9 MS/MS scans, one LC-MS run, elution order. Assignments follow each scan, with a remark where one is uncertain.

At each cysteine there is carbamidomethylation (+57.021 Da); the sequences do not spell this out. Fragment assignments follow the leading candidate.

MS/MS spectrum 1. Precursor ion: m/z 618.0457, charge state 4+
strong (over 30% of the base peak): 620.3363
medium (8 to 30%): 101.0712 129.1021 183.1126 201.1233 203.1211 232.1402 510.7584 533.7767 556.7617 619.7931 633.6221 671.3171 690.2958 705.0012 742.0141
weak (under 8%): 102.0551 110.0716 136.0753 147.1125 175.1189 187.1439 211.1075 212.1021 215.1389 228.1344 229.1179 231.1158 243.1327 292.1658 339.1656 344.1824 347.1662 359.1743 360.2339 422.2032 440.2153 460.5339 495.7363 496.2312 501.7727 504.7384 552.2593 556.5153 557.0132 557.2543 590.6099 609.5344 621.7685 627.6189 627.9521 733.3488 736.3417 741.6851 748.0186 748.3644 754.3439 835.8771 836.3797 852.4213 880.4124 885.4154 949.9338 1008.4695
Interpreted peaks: a2+ = 201.1233, y2+ = 232.1402, y15+++ = 633.6221, imm(Q) = 101.0712, y11++ = 690.2958, y17+++ = 705.0012, y16+++ = 671.3171, y1+ = 175.1189, b3-H2O+ = 339.1656, b2-H2O+ = 211.1075, y13++ iso1 = 836.3797, y3+ = 347.1662, y13++ = 835.8771, y14+++ = 590.6099, y12++ = 754.3439, b2+ = 229.1179, y10++ = 621.7685, y15++ = 949.9338, imm(Y) = 136.0753, b4-H2O+ = 440.2153, y11+++ = 460.5339, a1+ = 102.0551, imm(H) = 110.0716, y14++ = 885.4154, int TIE = 344.1824
Match: EVQTIEVYKHEECSRPHN[Deamidated]GR
Confidence: almost certain
Backbone bonds with an ion: 12 of 19; Taxon: Homo sapiens; Observed mass: 2468.154 Da

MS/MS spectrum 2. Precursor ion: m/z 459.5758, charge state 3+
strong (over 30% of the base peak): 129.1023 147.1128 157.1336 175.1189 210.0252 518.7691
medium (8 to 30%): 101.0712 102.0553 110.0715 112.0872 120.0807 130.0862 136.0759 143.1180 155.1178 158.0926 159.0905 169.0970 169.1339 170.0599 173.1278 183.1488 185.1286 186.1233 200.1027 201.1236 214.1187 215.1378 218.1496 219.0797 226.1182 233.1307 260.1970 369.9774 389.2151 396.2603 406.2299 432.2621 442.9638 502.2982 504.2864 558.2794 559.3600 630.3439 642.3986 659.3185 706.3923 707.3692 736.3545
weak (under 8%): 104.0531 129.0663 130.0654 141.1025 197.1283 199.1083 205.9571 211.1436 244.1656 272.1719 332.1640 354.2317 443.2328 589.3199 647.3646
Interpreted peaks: y1-H2O+ = 129.1023, y9++ = 518.7691, y1+ = 147.1128, y1-NH3+ = 130.0862, y4+ = 406.2299, imm(E) = 102.0553, y2-NH3+ = 201.1236, b2-H2O+ = 226.1182, imm(Q) = 101.0712, y6-NH3+ = 630.3439, y2+ = 218.1496, y6+ = 647.3646, imm(M) = 104.0531
Match: DKPIEM[Oxidation]QLTSAK
Confidence: highly likely
Backbone bonds with an ion: 5 of 11; Taxon: Homo sapiens; Observed mass: 1375.706 Da

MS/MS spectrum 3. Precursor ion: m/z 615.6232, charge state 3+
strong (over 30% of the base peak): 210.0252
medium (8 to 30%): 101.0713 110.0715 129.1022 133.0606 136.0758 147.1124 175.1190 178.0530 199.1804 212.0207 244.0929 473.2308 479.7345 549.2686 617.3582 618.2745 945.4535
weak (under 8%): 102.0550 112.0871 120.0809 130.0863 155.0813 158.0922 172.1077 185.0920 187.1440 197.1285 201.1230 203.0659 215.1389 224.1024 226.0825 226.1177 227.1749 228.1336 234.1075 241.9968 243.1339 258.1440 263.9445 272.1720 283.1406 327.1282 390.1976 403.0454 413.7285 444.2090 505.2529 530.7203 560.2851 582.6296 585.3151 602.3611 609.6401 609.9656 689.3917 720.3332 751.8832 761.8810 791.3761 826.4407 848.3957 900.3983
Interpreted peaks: y9++ = 473.2308, y1+ = 175.1190, y9+ = 945.4535, imm(Q) = 101.0713, b6+ = 618.2745, y8+ = 848.3957, y6+ = 720.3332, b9+ = 900.3983, imm(R-NH3) = 112.0871, y1-NH3+ = 158.0922, y7+ = 791.3761, b2+ = 203.0659, y4+ = 505.2529
Match: DSKSQ[Deamidated]APGQPGASQWGSR
Confidence: highly likely
Backbone bonds with an ion: 8 of 17; Taxon: Homo sapiens; Observed mass: 1843.848 Da

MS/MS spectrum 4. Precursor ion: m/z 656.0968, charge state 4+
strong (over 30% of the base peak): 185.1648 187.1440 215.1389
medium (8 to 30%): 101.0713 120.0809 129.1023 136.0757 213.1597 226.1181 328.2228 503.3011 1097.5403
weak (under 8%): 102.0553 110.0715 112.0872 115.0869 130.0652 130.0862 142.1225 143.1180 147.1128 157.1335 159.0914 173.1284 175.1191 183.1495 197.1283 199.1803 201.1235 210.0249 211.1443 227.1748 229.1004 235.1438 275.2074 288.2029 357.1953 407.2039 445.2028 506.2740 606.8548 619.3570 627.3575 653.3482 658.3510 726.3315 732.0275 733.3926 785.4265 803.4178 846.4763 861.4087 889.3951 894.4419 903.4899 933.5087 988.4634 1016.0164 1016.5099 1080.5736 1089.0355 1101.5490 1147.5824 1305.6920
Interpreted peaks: a2+ = 187.1440, b2+ = 215.1389, int LV-CO = 185.1648, imm(Y) = 136.0757, y1-H2O+ = 129.1023, imm(F) = 120.0809, int LV = 213.1597, y4+ = 503.3011, imm(Q) = 101.0713, y18++ = 1097.5403, b3+ = 328.2228, int QP = 226.1181, y11++ = 653.3482, y8+ = 933.5087, y1+ = 147.1128, y9+ = 1080.5736, y6+ = 733.3926, int PMK = 357.1953, int IL-CO = 199.1803, y17++ iso1 = 1016.5099, y1-NH3+ = 130.0862, y11+ = 1305.6920, y15++ = 894.4419, int SL = 201.1235, y7+ = 846.4763, y17++ = 1016.0164, int YSR = 407.2039, b11++ = 658.3510, y2+ = 275.2074, imm(E) = 102.0553, y18+++ = 732.0275, int SL-CO = 173.1284, y18-NH3++ = 1089.0355, int IL = 227.1748, b2-H2O+ = 197.1283, int VYSR = 506.2740, int PM = 229.1004, imm(R-NH3) = 112.0872
Match: TILVYSRPPCQPQFSLTEPMKK via the M+1 peak
Confidence: highly likely
Backbone bonds with an ion: 13 of 21; Taxon: Homo sapiens; Observed mass: 2620.358 Da (M+1 peak)

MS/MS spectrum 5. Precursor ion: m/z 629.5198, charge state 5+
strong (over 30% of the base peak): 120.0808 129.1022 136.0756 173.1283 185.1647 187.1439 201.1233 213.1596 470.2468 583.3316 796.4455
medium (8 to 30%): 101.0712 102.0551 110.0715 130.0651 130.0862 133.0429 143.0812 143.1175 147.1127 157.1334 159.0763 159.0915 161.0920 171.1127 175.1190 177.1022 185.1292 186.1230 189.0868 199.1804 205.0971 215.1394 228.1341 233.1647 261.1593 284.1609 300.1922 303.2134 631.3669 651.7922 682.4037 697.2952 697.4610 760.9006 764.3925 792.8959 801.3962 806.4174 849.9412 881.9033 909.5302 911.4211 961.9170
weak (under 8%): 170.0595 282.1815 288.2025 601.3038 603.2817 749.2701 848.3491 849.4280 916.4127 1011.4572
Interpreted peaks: a2+ = 185.1647, y5+ = 583.3316, b2+ = 213.1596, y4+ = 470.2468, y7+ = 796.4455, y1+ = 175.1190, imm(H) = 110.0715, imm(C(cam)) = 133.0429, y8+ = 909.5302, y6+ = 682.4037, imm(E) = 102.0551, imm(Q) = 101.0712, b3+ = 300.1922, b3-H2O+ = 282.1815
Match: VLSLVDDPRNHIENQDECVLNVISHAR via the M+1 peak
Confidence: about even
Close rivals: VLSLVDDPRN[Deamidated]HIENQDECVLNVISHAR [less likely]; VLSLVDDPRNHIEN[Deamidated]QDECVLNVISHAR [less likely]; VLSLVDDPRNHIENQ[Deamidated]DECVLNVISHAR [less likely]
Taxon: Homo sapiens; Observed mass: 3142.563 Da (M+1 peak)

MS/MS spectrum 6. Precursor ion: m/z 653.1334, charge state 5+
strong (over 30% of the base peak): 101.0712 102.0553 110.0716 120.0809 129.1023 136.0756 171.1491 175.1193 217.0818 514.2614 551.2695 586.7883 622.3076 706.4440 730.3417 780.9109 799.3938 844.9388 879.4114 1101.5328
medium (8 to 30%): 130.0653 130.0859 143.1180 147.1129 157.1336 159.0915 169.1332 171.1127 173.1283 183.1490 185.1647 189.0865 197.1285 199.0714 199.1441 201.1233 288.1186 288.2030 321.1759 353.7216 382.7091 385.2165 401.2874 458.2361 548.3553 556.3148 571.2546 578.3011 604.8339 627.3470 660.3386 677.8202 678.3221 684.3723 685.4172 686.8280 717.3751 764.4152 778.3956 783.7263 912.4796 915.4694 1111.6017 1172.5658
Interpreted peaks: b7+ = 799.3938, b2-NH3++ = 120.0809, b4+ = 514.2614, y9++ = 551.2695, y10++ = 586.7883, b15++ = 844.9388, y11++ = 622.3076, y1+ = 175.1193, imm(H) = 110.0716, b14++ = 780.9109, y13++ = 730.3417, int SE = 217.0818, y9+ = 1101.5328, imm(E) = 102.0553, imm(Q) = 101.0712, int LS = 201.1233, int SEA = 288.1186, y4+ = 548.3553, y12++ = 686.8280, y3+ = 401.2874, y5+ = 685.4172, b12++ = 660.3386, b5+ = 627.3470, y7+ = 915.4694, int LS-CO = 173.1283, b8+ = 912.4796, y10+ = 1172.5658, y21+++ = 783.7263, int LG-CO = 143.1180, int SE-CO = 189.0865, y2+ = 288.2030, y12-H2O++ iso1 = 678.3221, y12-H2O++ = 677.8202, y7++ = 458.2361, b3+ = 385.2165, b6+ = 684.3723, int SE-H2O = 199.0714, int LG = 171.1127
Match: RVEELGDLAQAHIQQLSEAAGEDDHFLIR via the M+1 peak
Confidence: highly likely
Backbone bonds with an ion: 20 of 28; Taxon: Homo sapiens; Observed mass: 3260.631 Da (M+1 peak)

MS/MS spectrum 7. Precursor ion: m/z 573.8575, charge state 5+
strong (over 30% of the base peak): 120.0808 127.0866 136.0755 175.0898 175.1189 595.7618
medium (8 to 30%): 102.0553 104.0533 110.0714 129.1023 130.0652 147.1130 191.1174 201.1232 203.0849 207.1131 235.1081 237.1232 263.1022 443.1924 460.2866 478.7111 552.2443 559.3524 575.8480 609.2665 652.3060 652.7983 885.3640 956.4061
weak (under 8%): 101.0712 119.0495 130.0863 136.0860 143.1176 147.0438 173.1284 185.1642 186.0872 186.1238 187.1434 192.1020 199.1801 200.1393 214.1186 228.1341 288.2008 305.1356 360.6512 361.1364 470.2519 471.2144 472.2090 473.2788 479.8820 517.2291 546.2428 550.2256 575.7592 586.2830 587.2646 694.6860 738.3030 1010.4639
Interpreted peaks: imm(Y) = 136.0755, imm(F) = 120.0808, y9++ = 595.7618, a2+ = 175.0898, y1+ = 175.1189, y8++ = 552.2443, imm(E) = 102.0553, y7++ = 478.7111, imm(H) = 110.0714, y10++ = 652.3060, b2+ = 203.0849, int SF-CO = 207.1131, int SF = 235.1081, imm(M) = 104.0533, int LS = 201.1232, y4+ = 609.2665, y6++ = 443.1924, int FD = 263.1022, y7+ = 956.4061, y3+ = 472.2090, y5+ = 738.3030, imm(Q) = 101.0712, int LS-CO = 173.1284, y4++ = 305.1356, y5-H2O++ = 360.6512
Match: AMFDSDFKQAEEYLSFAFEHCHR
Confidence: highly likely
Backbone bonds with an ion: 10 of 22; Taxon: Homo sapiens; Observed mass: 2864.251 Da

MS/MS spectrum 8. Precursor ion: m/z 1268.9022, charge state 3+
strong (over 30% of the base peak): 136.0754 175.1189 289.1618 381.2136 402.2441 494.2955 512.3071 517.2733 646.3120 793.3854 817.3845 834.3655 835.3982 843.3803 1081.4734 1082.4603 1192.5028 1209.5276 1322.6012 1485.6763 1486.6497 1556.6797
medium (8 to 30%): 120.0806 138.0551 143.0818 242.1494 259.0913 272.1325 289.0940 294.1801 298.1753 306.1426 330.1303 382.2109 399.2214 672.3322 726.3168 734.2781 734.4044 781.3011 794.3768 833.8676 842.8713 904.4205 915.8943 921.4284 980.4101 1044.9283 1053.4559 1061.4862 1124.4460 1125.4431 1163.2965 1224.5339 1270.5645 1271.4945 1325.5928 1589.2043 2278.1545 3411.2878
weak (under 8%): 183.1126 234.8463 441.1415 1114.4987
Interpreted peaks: y9+ = 1209.5276, y8+ = 1081.4734, y10+ = 1322.6012, y4+ = 517.2733, y11+ = 1485.6763, y3+ = 402.2441, b7+ = 835.3982, y6+ = 793.3854, imm(Y) = 136.0754, y2+ = 289.1618, b4-H2O+ = 381.2136, y1+ = 175.1189, y5+ = 646.3120, b5-H2O+ = 494.2955, b7-H2O+ = 817.3845, y9-NH3+ = 1192.5028, b5+ = 512.3071, b6+ = 672.3322, int EEA = 330.1303, int EE = 259.0913, b9+ = 1061.4862, b4+ = 399.2214, b3+ = 298.1753, y7+ = 921.4284, b11+ = 1325.5928, int QC = 289.0940, int AA = 143.0818, y7-NH3+ = 904.4205, y2-NH3+ = 272.1325, int IQ = 242.1494, imm(F) = 120.0806, int AAY = 306.1426
Match: SPLTICYPEYTGSNTYEEAAAYIQCQFEDLNR via the M+1 peak
Confidence: highly likely
Backbone bonds with an ion: 18 of 31; Taxon: Homo sapiens; Observed mass: 3803.685 Da (M+1 peak)

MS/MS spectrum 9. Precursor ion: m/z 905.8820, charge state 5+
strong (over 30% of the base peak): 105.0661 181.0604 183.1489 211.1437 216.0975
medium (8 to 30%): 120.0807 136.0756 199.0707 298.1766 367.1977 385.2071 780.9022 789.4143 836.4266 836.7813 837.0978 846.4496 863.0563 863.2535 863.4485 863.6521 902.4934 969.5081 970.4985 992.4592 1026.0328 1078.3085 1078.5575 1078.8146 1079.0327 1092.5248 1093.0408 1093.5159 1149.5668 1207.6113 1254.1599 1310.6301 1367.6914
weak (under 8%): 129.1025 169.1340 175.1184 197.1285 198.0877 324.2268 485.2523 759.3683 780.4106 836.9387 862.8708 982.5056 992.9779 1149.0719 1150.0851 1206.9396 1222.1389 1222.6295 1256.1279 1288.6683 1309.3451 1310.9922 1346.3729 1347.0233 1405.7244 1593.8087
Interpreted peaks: b2+ = 216.0975, y21++ = 1254.1599, int PIS = 298.1766, y8+ = 969.5081, imm(F) = 120.0807, b2-NH3+ = 199.0707, imm(Y) = 136.0756, int PISS = 385.2071, y21+++ = 836.4266, y19++ iso1 = 1149.5668, b16++ = 846.4496, y18++ = 1092.5248, y1-H2O+ = 129.1025, y34+++ = 1309.3451, y6+ = 759.3683, int LLP = 324.2268, y19++ = 1149.0719, b2-H2O+ = 198.0877, y8++ = 485.2523, y21-CH4SO++ = 1222.1389
Match: SQPISSPVILQFGHAETLLPLLSLM[Oxidation]GYFKDKEPLTAYNYK
Confidence: about even
Observed mass: 4524.374 Da

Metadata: This one is from Homo sapiens. Recorded for this sample: strain: primary erythroid progenitor (CFU-E) cells; material: whole cell lysate; clinical group: healthy donor; treatment: unstimulated, growth factor deprived; method: label-free LC-MS/MS, Q Exactive. Digestion protease: trypsin. Fragmentation technique: HCD.